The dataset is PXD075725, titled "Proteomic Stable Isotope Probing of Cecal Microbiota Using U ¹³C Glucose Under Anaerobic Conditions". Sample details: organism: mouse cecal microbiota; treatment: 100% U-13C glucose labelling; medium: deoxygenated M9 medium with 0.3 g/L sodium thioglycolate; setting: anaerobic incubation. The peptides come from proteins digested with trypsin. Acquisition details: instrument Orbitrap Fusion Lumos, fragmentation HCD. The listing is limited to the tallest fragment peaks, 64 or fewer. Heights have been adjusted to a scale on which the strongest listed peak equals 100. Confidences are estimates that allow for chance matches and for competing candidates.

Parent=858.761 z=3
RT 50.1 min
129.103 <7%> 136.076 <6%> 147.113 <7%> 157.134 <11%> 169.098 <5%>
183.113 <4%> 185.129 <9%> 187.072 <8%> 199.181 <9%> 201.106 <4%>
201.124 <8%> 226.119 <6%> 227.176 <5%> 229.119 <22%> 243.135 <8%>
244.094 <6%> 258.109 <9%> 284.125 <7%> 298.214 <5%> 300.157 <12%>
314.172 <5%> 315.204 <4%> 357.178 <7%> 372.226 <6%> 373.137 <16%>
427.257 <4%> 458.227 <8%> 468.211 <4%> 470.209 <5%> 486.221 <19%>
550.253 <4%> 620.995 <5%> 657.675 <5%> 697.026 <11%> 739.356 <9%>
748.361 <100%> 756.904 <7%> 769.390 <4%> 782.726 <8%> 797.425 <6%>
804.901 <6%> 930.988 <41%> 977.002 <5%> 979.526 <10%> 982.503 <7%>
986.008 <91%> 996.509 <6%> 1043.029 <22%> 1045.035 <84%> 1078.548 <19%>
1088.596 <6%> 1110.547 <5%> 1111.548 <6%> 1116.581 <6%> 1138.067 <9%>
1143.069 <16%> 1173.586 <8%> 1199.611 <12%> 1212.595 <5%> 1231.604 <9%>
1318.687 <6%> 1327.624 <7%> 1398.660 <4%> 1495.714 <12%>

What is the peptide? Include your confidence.
LDAGEPMPQYLKDHPIYYAGPAK
Posterior probability: 99%

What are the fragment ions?
y1 = 147.113, y3 = 315.204, y4 = 372.226, y7 = 769.390, y9 = 979.526, y10 = 1116.581, y11 = 1231.604, y16++ = 930.988, y17++ = 996.509, y18++ = 1045.035, y20++ = 1138.067, y21++ = 1173.586, y21+++ = 782.726, b2 = 229.119, b3 = 300.157, b4 = 357.178, b5 = 486.221, y1-H2O = 129.103, b5-H2O = 468.211, a2 = 201.124, a5 = 458.227, int AGP = 226.119, int DAG = 244.094, int AGE = 258.109, int GEP = 284.125, int DAGE = 373.137, imm(Y) = 136.076